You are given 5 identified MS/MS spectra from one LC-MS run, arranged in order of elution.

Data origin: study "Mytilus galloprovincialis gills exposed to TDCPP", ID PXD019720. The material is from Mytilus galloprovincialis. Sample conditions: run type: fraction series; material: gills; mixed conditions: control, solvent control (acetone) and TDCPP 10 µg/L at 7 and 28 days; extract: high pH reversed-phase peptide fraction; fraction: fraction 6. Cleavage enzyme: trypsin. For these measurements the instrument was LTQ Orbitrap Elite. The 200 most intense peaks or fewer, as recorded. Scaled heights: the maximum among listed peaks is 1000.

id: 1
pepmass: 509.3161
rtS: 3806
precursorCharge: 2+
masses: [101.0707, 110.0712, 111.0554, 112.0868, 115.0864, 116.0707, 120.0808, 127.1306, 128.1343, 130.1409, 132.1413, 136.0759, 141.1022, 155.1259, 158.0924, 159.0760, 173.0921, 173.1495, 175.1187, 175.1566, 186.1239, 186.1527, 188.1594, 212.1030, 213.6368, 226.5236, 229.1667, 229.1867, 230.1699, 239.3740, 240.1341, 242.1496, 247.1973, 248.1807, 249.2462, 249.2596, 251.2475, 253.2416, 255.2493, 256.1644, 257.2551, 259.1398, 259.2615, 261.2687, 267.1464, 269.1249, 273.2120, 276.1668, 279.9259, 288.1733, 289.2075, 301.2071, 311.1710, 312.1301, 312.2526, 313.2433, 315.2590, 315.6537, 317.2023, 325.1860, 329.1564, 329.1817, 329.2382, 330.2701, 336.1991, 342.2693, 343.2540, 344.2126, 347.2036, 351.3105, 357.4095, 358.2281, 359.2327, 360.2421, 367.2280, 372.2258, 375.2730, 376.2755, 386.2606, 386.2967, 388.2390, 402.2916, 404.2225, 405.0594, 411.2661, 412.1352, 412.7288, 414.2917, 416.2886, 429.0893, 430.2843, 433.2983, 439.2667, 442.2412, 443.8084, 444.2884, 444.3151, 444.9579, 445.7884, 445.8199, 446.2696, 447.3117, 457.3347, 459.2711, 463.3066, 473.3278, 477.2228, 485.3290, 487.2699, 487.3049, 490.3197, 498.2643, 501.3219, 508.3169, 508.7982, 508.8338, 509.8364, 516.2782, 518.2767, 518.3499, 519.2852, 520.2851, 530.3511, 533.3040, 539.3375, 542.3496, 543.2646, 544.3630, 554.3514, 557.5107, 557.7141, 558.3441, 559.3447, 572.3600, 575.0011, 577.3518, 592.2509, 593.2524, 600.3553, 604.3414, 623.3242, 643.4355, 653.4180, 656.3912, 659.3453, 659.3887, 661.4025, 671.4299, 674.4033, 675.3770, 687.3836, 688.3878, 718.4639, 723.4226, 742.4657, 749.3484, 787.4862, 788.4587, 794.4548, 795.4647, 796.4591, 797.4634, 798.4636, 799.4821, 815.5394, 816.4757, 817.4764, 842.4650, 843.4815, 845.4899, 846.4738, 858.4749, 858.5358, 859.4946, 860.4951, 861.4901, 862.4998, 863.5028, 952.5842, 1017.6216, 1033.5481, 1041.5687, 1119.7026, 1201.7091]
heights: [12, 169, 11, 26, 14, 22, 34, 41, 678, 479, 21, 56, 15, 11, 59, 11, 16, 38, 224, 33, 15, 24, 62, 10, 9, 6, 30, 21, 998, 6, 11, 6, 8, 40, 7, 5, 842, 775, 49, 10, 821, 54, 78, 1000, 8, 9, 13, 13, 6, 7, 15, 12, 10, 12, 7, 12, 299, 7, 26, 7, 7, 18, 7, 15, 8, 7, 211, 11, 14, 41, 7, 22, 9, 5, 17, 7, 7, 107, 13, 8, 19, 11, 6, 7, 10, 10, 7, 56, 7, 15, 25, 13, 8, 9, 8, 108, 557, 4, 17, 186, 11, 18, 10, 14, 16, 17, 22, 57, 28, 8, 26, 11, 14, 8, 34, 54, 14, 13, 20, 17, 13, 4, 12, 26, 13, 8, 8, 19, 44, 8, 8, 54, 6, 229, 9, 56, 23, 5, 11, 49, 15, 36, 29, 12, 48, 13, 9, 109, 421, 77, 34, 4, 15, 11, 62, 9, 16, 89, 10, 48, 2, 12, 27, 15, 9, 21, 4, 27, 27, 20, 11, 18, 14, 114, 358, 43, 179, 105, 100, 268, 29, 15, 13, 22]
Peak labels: 175.1187 = y1 +R, 276.1668 = y2 +T, 347.2036 = y3 +A, 446.2696 = y4 +V, 533.3040 = y5 +S, 604.3414 = y6 +A, 675.3770 = y7 +A, 343.2540 = b1 +[+229.1629]-L, 414.2917 = b2 +A, 485.3290 = b3 +A, 572.3600 = b4 +S, 671.4299 = b5 +V, 742.4657 = b6 +A, 158.0924 = y1-17, 259.1398 = y2-17, 516.2782 = y5-17, 554.3514 = b4-18, 653.4180 = b5-18, 315.2590 = a1, 386.2967 = a2, 457.3347 = a3, 544.3630 = a4, 643.4355 = a5, 1017.6216 = precursor, 112.0868 = imm. R-17, 230.1699 = cleaved tag, 127.1306 = reporter, 128.1343 = reporter, 130.1409 = reporter
What it could be:
  [+229.1629]-LAASVATR, probability 0.99
Elemental formula: C41[13C]4H81N12[15N]O13
Bond coverage: 7 of 7
Protein's organism: Mytilus galloprovincialis

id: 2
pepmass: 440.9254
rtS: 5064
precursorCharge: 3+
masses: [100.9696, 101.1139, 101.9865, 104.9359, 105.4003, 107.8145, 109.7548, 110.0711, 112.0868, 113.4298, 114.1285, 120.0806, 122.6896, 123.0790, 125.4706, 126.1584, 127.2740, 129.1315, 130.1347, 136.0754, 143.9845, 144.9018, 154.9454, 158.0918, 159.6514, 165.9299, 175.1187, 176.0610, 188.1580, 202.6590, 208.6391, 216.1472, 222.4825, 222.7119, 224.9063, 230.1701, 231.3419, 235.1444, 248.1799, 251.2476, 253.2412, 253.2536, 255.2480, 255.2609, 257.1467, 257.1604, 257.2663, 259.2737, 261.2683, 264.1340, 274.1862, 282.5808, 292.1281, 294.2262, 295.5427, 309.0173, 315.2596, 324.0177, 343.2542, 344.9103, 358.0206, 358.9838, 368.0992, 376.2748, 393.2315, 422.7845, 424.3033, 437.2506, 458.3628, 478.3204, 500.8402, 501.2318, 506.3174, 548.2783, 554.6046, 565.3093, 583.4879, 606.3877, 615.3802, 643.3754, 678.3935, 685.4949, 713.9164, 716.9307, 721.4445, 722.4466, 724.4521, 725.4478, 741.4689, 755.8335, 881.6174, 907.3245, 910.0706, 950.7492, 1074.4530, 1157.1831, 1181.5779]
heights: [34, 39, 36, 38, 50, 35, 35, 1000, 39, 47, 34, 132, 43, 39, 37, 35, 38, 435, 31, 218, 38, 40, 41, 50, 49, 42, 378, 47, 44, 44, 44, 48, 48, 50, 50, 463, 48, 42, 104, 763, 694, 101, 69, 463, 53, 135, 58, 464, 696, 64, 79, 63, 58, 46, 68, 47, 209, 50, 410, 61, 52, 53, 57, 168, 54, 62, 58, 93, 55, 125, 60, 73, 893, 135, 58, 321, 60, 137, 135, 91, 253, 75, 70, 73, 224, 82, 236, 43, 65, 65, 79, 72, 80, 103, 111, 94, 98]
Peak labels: 175.1187 = y1 +R, 274.1862 = y2 +V, 437.2506 = y3 +Y, 565.3093 = y4 +Q, 678.3935 = y5 +I, 343.2542 = b1 +[+229.1629]-I, 506.3174 = b2 +Y, 643.3754 = b3 +H, 158.0918 = y1-17, 257.1604 = y2-17, 548.2783 = y4-17, 315.2596 = a1, 478.3204 = a2, 615.3802 = a3, 110.0711 = imm. H, 112.0868 = imm. R-17, 136.0754 = imm. Y, 230.1701 = cleaved tag, 129.1315 = reporter, 130.1347 = reporter
What it could be:
  [+229.1629]-IYHIQYVR, probability 0.99
Elemental formula: C60[13C]4H98N15[15N]O14
Bond coverage: 7 of 7
Protein's organism: Mytilus galloprovincialis

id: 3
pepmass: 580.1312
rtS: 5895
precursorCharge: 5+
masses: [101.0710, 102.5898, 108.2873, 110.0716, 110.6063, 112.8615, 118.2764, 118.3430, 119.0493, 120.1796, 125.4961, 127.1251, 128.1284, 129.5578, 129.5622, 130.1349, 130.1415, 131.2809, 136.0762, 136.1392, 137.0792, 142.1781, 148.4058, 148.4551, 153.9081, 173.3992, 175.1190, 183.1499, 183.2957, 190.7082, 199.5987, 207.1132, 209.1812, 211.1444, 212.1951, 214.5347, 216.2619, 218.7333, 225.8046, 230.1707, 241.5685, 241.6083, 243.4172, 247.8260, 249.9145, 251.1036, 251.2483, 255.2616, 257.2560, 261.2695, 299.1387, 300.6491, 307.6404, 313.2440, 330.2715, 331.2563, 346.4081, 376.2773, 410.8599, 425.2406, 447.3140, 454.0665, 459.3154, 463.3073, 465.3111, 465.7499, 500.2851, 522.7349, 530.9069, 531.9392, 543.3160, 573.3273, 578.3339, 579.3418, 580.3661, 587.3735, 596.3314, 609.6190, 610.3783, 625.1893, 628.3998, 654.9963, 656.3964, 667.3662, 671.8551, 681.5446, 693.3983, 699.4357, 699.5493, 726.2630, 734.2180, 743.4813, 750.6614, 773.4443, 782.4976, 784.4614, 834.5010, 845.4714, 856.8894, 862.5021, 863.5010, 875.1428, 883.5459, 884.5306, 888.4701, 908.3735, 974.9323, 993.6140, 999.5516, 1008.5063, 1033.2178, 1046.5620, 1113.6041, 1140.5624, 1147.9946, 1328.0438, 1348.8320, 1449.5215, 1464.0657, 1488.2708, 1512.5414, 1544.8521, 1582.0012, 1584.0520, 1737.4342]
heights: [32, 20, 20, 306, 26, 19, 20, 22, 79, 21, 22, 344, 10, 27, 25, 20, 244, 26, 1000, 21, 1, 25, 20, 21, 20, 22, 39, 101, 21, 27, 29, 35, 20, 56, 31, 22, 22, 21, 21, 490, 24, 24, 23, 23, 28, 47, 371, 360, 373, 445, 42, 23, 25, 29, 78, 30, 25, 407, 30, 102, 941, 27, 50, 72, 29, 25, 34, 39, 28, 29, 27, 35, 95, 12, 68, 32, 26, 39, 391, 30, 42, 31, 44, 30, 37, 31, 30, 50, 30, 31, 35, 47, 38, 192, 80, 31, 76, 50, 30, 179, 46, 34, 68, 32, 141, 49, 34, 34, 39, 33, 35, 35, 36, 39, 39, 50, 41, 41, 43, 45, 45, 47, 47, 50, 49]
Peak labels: 376.2773 = y1 +K[+229.1629], 447.3140 = y2 +A, 610.3783 = y3 +Y, 773.4443 = y4 +Y, 888.4701 = y5 +D, 628.3998 = b3 +[+229.1629]-RLE, 699.4357 = b4 +A, 862.5021 = b5 +Y, 999.5516 = b6 +H, 500.2851 = b6(2+), 1113.6041 = b7 +N, 671.8551 = b9(2+) +QT, 845.4714 = b5-17, 834.5010 = a5, 183.1499 = int PL-28, 211.1444 = int PL, 425.2406 = int PLVD, 459.3154 = int TK[+229.1629], 587.3735 = int QTK[+229.1629], 101.0710 = imm. Q, 110.0716 = imm. H, 136.0762 = imm. Y, 230.1707 = cleaved tag, 127.1251 = reporter, 128.1284 = reporter, 130.1349 = reporter, 130.1415 = reporter, 137.0792 = imm. Y M+1, 863.5010 = b5 M+1
What it could be:
  [+229.1629]-RLEAYHNQTK[+229.1629]PLVDYYAK[+229.1629], probability 0.99
Elemental formula: C125[13C]12H213N30[15N]3O35
Bond coverage: 11 of 17
Protein's organism: Mytilus galloprovincialis

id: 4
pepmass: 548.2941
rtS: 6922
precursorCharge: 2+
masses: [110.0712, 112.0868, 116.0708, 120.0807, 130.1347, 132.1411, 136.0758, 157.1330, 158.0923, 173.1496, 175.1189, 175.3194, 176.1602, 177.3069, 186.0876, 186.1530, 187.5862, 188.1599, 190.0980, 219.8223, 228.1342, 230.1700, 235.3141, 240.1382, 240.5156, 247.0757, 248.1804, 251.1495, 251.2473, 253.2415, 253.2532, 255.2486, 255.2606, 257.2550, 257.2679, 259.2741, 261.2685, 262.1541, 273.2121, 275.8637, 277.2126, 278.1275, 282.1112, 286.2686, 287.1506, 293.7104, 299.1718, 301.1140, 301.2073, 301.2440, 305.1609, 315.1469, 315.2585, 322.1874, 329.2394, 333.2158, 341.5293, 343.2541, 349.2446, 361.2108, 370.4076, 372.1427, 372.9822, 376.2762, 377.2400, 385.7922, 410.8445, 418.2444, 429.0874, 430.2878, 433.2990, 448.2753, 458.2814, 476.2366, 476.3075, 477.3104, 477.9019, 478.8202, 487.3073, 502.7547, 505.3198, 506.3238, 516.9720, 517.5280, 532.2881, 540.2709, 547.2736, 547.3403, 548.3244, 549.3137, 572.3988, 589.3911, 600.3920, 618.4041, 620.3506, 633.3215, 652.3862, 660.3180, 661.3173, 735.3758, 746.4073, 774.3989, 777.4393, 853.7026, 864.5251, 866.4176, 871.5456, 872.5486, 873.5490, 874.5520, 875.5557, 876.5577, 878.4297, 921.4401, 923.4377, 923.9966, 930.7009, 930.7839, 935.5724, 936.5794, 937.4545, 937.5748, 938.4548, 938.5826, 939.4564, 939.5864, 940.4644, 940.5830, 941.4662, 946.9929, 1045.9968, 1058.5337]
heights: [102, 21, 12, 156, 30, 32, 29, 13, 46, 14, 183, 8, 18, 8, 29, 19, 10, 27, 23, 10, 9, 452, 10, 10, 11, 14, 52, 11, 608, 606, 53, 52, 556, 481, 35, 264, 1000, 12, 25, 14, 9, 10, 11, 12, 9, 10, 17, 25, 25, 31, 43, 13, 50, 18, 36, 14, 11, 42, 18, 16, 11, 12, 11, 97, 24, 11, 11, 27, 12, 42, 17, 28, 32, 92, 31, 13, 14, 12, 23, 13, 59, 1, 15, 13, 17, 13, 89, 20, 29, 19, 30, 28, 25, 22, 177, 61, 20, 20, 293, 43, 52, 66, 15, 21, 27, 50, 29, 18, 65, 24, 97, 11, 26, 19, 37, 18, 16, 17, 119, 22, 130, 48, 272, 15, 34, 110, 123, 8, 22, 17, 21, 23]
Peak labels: 175.1189 = y1 +R, 322.1874 = y2 +F, 620.3506 = y5 +ANL, 735.3758 = y6 +D, 361.2108 = b1 +[+229.1629]-M, 476.2366 = b2 +D, 661.3173 = b4 +AN, 774.3989 = b5 +L, 158.0923 = y1-17, 305.1609 = y2-17, 418.2444 = y3-17, 532.2881 = y4-17, 333.2158 = a1, 633.3215 = a4, 746.4073 = a5, 112.0868 = imm. R-17, 120.0807 = imm. F, 230.1700 = cleaved tag, 130.1347 = reporter
What it could be:
  [+229.1629]-MDANLFR, probability 0.90
Elemental formula: C45[13C]4H79N12[15N]O13S
Bond coverage: 5 of 6

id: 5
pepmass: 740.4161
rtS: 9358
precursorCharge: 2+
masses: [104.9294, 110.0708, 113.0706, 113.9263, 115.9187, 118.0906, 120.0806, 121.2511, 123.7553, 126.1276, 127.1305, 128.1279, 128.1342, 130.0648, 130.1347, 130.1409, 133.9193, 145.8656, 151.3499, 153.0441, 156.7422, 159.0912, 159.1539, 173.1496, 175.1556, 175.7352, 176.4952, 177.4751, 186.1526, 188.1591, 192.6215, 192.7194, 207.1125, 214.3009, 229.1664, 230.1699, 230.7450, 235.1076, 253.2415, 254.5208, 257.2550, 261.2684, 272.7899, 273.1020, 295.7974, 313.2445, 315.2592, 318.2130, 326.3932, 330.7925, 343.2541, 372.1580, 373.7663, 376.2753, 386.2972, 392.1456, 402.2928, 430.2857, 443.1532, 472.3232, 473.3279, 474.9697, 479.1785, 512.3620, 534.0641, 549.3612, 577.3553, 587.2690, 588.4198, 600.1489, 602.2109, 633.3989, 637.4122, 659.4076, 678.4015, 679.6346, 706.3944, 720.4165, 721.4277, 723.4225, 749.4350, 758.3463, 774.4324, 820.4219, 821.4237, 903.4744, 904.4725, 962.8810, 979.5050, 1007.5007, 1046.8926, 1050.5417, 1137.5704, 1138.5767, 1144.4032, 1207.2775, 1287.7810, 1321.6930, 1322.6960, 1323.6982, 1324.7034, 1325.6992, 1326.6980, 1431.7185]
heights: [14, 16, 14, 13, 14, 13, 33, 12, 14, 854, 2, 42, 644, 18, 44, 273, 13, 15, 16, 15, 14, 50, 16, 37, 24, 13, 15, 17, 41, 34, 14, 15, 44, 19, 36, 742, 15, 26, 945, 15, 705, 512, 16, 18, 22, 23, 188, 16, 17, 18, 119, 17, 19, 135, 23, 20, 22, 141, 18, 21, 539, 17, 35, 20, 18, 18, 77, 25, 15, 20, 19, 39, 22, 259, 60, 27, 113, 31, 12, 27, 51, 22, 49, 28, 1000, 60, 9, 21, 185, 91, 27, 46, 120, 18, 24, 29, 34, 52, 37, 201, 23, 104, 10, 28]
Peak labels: 376.2753 = y1 +K[+229.1629], 473.3279 = y2 +P, 659.4076 = y3 +W, 774.4324 = y4 +D, 903.4744 = y5 +E, 1050.5417 = y6 +F, 1137.5704 = y7 +S, 343.2541 = b1 +[+229.1629]-I, 430.2857 = b2 +S, 577.3553 = b3 +F, 706.3944 = b4 +E, 821.4237 = b5 +D, 1007.5007 = b6 +W, 315.2592 = a1, 402.2928 = a2, 549.3612 = a3, 678.4015 = a4, 979.5050 = a6, 392.1456 = int FED, 479.1785 = int SFED, 120.0806 = imm. F, 159.0912 = imm. W, 230.1699 = cleaved tag, 126.1276 = reporter, 127.1305 = reporter, 128.1279 = reporter, 128.1342 = reporter, 130.1347 = reporter, 130.1409 = reporter, 904.4725 = y5 M+1, 1138.5767 = y7 M+1
What it could be:
  [+229.1629]-ISFEDWPK[+229.1629], probability 0.99
Elemental formula: C65[13C]8H108N12[15N]2O18
Bond coverage: 7 of 7
Protein's organism: Mytilus galloprovincialis